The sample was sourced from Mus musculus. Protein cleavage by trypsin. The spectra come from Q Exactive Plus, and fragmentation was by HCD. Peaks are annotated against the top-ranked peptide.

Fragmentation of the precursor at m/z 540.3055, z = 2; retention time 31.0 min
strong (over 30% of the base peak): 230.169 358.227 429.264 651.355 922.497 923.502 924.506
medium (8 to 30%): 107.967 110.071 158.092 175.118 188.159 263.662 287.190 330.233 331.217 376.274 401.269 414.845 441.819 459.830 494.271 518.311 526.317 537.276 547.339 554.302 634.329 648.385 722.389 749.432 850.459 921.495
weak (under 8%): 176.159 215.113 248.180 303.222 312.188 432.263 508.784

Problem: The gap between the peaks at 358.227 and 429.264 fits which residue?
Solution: With a residue mass of 71.037, alanine (A) matches the gap of 71.037.

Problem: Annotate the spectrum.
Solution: 158.092 -> y1-NH3; 175.118 -> y1; 215.113 -> y2-NH3; 230.169 -> whole tag; 287.190 -> b1; 330.233 -> a2; 358.227 -> b2; 401.269 -> a3; 429.264 -> b3; 526.317 -> b4; 537.276 -> y6-NH3; 554.302 -> y6; 634.329 -> y7-NH3; 651.355 -> y7; 722.389 -> y8

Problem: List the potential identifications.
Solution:
#1 [TMT6plex]-GAAPPPGAGR - good

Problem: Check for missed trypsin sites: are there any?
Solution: None.

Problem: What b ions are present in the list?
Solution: b1, b2, b3 and b4.

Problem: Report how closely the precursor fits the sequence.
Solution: The m/z calculates to 540.3116, so the error is -11.3 ppm.

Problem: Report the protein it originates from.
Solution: Tetratricopeptide repeat protein 14 (Ttc14, Q9CSP9), residues 44 to 53.